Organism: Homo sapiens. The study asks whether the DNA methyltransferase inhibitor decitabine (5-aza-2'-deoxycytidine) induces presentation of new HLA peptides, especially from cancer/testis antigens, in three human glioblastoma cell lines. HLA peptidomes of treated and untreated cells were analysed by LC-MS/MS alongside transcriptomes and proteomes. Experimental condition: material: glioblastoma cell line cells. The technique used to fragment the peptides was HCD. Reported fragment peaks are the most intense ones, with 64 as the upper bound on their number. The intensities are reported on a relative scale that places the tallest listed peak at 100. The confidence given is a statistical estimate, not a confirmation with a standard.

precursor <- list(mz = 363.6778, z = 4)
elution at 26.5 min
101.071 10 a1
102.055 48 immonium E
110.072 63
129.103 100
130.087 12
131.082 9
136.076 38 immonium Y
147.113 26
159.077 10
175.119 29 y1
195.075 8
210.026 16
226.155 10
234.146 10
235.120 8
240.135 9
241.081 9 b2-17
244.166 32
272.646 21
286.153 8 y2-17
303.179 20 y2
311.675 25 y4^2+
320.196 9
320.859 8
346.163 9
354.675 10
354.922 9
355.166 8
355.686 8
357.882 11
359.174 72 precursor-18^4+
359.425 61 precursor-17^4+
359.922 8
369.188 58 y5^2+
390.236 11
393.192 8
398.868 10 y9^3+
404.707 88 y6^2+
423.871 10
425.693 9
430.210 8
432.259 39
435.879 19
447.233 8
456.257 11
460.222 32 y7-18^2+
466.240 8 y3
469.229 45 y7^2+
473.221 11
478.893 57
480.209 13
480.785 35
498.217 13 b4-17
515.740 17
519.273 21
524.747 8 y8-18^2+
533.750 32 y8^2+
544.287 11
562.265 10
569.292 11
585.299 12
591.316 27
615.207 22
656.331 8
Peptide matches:
1. QEKEEADRYQR, probability 0.99
Mods: none
Molecular formula: C59H94N20O23
Monoisotopic mass: 1450.6801 Da
Mass error: +1.4 ppm
Share of listed intensity explained: 44%
Cleavages seen: 9 of 10
Measured neutral mass: 1450.682 Da
Order taken from the database: Q1-E2